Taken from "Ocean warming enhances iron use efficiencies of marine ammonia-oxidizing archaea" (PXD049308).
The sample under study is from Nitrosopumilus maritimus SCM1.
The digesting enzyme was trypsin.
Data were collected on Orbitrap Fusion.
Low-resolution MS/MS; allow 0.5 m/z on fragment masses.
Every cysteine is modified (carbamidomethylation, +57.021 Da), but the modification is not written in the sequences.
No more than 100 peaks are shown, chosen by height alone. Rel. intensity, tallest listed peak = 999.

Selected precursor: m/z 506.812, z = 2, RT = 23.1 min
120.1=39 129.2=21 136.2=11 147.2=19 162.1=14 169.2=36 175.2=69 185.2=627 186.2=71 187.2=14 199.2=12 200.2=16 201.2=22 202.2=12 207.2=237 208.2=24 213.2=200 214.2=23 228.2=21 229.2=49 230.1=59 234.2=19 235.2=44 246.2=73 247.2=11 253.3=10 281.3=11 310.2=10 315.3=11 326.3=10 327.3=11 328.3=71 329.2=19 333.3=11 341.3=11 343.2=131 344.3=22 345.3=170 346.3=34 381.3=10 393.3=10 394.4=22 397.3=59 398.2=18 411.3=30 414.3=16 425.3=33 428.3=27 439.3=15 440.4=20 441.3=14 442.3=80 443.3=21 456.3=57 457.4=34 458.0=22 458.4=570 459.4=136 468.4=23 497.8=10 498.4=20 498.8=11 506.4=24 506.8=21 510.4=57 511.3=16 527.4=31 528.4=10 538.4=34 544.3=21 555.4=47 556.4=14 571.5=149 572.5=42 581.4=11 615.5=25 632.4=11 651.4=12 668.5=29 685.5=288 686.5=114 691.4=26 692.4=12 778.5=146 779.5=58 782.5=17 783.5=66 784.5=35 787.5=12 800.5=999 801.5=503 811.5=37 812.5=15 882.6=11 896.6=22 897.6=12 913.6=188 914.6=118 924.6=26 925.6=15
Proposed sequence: VLDNIIVAR (0.99)
Chemical formula: C45H81N13O13 | Calculated mass: 1011.6077 Da | Matched intensity: 71% | Backbone bonds with an ion: 8 of 8 | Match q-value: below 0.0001 | From protein: DNA repair and recombination protein RadA (radA, A9A3M0) | Taxon: Nitrosopumilus maritimus | Order not fixed by the main ion series: none
Identified fragments:
- 800.5: y(7)
- 185.2: a(2)
- 458.4: y(4)
- 801.5: y(7) iso1
- 685.5: y(6)
- 213.2: b(2)
- 913.6: y(8)
- 345.3: y(3)
- 571.5: y(5)
- 459.4: y(4) iso1
- 343.2: y(6) 2+
- 914.6: y(8) iso1
- 686.5: y(6) iso1
- 442.3: b(4)
- 246.2: y(2)
- 175.2: y(1)
- 783.5: y(7)-NH3
- 229.2: y(2)-NH3
- 555.4: b(5)
- 572.5: y(5) iso1
- 784.5: y(7)-NH3 iso1
- 538.4: b(5)-NH3
- 425.3: b(4)-NH3
- 527.4: a(5)
- 896.6: y(8)-NH3
- 228.2: y(2)-H2O
- 443.3: b(4) iso1
- 556.4: b(5) iso1
- 897.6: y(8)-NH3 iso1